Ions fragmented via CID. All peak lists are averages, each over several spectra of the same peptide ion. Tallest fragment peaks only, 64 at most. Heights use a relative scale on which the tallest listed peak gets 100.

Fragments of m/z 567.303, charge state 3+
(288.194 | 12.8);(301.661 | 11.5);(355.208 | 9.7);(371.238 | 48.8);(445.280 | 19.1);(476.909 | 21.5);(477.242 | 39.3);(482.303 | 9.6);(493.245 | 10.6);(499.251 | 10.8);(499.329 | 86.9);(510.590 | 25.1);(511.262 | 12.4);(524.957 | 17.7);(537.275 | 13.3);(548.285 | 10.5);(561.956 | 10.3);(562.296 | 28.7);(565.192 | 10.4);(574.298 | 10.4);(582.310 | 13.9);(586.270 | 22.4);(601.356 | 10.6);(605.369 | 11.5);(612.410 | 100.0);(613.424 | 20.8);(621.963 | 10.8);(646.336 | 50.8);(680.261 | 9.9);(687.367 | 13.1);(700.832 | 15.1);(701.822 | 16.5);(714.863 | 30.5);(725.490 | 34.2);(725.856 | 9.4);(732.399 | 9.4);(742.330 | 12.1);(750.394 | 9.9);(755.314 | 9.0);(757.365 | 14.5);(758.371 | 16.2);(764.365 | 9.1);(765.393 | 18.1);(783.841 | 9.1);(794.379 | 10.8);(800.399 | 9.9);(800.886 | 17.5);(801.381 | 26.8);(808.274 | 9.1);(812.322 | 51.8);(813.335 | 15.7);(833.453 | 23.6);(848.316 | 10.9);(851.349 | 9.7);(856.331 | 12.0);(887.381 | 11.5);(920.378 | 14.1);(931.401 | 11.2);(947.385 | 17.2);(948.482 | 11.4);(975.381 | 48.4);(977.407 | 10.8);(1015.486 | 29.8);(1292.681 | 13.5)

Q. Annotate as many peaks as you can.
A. 371.238: y3, 476.909: y12+++, 482.303: y4-NH3, 499.329: y4, 510.590: y13+++, 537.275: b6, 548.285: y14+++, 582.310: y9++, 612.410: y5, 613.424: y5 M+1, 646.336: y11++, 714.863: y12++, 725.490: y6, 765.393: y13++, 812.322: b8, 813.335: b8 M+1, 947.385: a9, 975.381: b9

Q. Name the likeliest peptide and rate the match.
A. GITHGAC[+57.0215]DYLLKPVR
How sure: 0.99